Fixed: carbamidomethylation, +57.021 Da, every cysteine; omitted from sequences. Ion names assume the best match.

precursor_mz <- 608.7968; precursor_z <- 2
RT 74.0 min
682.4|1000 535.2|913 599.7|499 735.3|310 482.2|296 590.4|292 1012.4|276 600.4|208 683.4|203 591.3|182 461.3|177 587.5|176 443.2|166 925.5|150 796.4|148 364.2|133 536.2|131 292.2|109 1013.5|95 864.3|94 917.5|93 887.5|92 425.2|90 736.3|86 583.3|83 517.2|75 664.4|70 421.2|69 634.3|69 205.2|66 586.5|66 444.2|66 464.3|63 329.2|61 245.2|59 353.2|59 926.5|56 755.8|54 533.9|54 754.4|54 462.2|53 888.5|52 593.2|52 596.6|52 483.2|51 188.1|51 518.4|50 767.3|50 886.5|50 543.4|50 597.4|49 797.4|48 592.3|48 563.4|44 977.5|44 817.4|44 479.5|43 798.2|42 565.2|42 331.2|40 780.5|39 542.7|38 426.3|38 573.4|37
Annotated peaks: 205.2 = y1 +W, 292.2 = y2 +S, 421.2 = y3 +E, 535.2 = y4 +N, 634.3 = y5 +V, 735.3 = y6 +T, 864.3 = y7 +E, 977.5 = y8 +I, 353.2 = b3 +(-17.03)-QKI, 482.2 = b4 +E, 583.3 = b5 +T, 682.4 = b6 +V, 796.4 = b7 +N, 925.5 = b8 +E, 1012.4 = b9 +S, 188.1 = y1-NH3, 517.2 = y4-H2O, 464.3 = b4-H2O, 664.4 = b6-H2O, 599.7 = prec-H2O²⁺, 483.2 = b4+i, 536.2 = y4+i, 683.4 = b6+i, 736.3 = y6+i, 797.4 = b7+i, 926.5 = b8+i, 1013.5 = b9+i
Top candidate: (-17.03)-QKIETVNESW, 99%
Calculated mass: 1215.5772 Da
Intensity explained: 64%
Protein: Cytoplasmic aconitate hydratase (ACO1, P21399)
Neutral mass: 1215.579 Da

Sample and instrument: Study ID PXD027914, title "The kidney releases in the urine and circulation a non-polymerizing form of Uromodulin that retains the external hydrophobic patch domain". The specimen is from Homo sapiens. Sample conditions: method: Orbitrap Fusion Lumos, chymotrypsin digest, CID. Digestion protease: chymotrypsin. The fragmentation method was CID. MS2 resolution: low (0.5 m/z tolerance).